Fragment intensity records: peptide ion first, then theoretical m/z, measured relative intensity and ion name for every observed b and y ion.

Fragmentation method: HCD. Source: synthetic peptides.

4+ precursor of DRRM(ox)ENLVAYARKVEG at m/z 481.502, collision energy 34
> (205.082 62) [y2]
> (214.622 62) [b3++]
> (330.195 31) [y6++]
> (352.661 94) [b5++]
> (409.682 593) [b6++]
> (411.727 94) [y7++]
> (432.245 62) [y4]
> (447.246 312) [y8++]
> (450.245 31) [y12+++]
> (466.224 999) [b7++]
> (496.780 156) [y9++]
> (497.921 156) [b12+++]
> (515.759 468) [b8++]
> (540.619 375) [b13+++]
> (551.277 468) [b9++]
> (553.322 94) [y10++]
> (573.642 156) [b14+++]
> (588.346 62) [y5]
> (616.656 62) [b15+++]
> (632.809 62) [b10++]
> (659.383 156) [y6]
> (822.447 125) [y7]
> (893.484 125) [y8]

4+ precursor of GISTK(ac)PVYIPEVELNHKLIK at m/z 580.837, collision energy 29
> (147.113 60) [y1]
> (171.113 80) [b2]
> (260.197 30) [y2]
> (359.193 60) [b4]
> (373.281 20) [y3]
> (440.594 270) [y11+++]
> (529.298 30) [b5]
> (547.340 90) [y9++]
> (598.017 30) [y15+++]
> (611.861 50) [y10++]
> (638.435 20) [y5]
> (654.719 50) [y16+++]
> (660.388 999) [y11++]
> (716.930 60) [y12++]
> (717.412 30) [y18+++]
> (725.419 70) [b7]
> (752.478 20) [y6]
> (798.461 70) [y13++]
> (865.562 30) [y7]
> (888.483 110) [b8]
> (896.522 170) [y15++]
> (994.604 40) [y8]
> (1093.673 40) [y9]
> (1319.768 90) [y11]

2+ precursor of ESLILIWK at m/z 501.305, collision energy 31
> (147.113 220) [y1]
> (217.082 100) [b2]
> (330.166 50) [b3]
> (333.192 829) [y2]
> (336.726 20) [y5++]
> (443.250 10) [b4]
> (446.276 420) [y3]
> (556.334 10) [b5]
> (559.360 999) [y4]
> (672.444 390) [y5]
> (785.528 140) [y6]
> (872.560 70) [y7]

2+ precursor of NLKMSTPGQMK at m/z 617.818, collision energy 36
> (147.113 150) [y1]
> (228.134 140) [b2]
> (278.153 150) [y2]
> (406.212 20) [y3]
> (463.233 70) [y4]
> (487.270 120) [b4]
> (504.254 140) [y9++]
> (560.286 999) [y5]
> (661.334 130) [y6]
> (675.349 30) [b6]
> (748.366 320) [y7]
> (879.406 619) [y8]
> (1007.501 270) [y9]

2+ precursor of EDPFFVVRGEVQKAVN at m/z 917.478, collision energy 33
> (133.061 190) [y1]
> (232.129 110) [y2]
> (245.077 190) [b2]
> (303.166 30) [y3]
> (342.130 140) [b3]
> (431.261 240) [y4]
> (489.198 140) [b4]
> (559.320 60) [y5]
> (636.266 160) [b5]
> (658.388 40) [y6]
> (673.383 40) [y12++]
> (702.351 40) [b12++]
> (735.335 130) [b6]
> (746.917 20) [y13++]
> (766.399 70) [b13++]
> (787.431 130) [y7]
> (795.444 659) [y14++]
> (801.917 999) [b14++]
> (834.403 50) [b7]
> (844.452 40) [y8]
> (851.452 340) [b15++]
> (852.957 30) [y15++]
> (990.504 80) [b8]
> (1000.553 80) [y9]
> (1047.526 30) [b9]
> (1099.622 120) [y10]
> (1198.690 120) [y11]
> (1275.637 200) [b11]
> (1345.759 140) [y12]
> (1403.695 390) [b12]
> (1531.790 80) [b13]
> (1602.828 20) [b14]